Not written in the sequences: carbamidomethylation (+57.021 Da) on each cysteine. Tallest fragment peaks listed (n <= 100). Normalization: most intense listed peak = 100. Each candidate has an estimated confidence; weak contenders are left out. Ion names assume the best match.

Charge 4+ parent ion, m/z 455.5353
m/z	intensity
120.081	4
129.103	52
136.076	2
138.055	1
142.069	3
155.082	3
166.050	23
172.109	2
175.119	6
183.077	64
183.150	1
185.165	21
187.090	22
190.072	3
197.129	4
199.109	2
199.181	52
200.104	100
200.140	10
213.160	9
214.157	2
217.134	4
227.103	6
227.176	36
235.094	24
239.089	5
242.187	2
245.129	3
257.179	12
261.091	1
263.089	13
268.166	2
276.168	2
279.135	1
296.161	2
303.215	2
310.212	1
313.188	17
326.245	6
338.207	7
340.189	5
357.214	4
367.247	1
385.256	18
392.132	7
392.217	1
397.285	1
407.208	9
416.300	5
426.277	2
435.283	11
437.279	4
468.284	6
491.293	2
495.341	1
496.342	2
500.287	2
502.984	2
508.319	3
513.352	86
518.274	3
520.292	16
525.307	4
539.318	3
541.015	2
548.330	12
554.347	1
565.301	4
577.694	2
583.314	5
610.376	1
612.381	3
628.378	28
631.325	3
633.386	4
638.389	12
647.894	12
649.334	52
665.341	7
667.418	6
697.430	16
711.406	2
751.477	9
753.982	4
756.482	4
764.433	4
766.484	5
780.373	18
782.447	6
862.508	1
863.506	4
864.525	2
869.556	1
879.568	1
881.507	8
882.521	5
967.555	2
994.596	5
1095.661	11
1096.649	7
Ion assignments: y2 +RK 303.22, y3 +I 416.30, y4 +P 513.35, y4^2+ 257.18, y5 +D 628.38, y6 +K 756.48, y7 +L 869.56, y7^2+ 435.28, y9 +PE 1095.66, y9^2+ 548.33, y10^2+ +K 612.38, y11^2+ +A 647.89, y12^2+ +V 697.43, y13^2+ +L 753.98, y13^3+ 502.98, b2 +AQ 200.10, b3 +I 313.19, b4 +L 426.28, y1-H2O 129.10, y3-NH3^2+ 200.14, y4-H2O 495.34, y5-H2O 610.38, y8-NH3^2+ 491.29, y9-H2O^2+ 539.32, b2-NH3 183.08, b3-NH3 296.16, b5-NH3 508.32, a2 172.11, int(LV-CO) 185.17, int(PE-CO) 199.11, int(IL-CO) 199.18, int(LV) 213.16, int(PE) 227.10, int(IL) 227.18, int(LK) 242.19, int(ILV) 326.25, int(PEL) 340.19, int(LKD) 357.21, int(PIR) 367.25, int(ILVA) 397.29, int(KPEL) 468.28, int(PELKD) 583.31
Candidate: AQILVAKPELKDPIRK [confident]
Modifications: none
Formula: C83H147N23O22
Monoisotopic mass: 1818.1091 Da
Precursor mass error: +1.6 ppm
Share of listed intensity explained: 62%
Protein: Chromobox protein homolog 2 (CBX2, Q14781)
Order not shown by the fragments: A1-Q2, P8-E9, R15-K16

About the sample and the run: The sample was sourced from Homo sapiens. Proteolysis was carried out with trypsin. Which fragmentation method? HCD.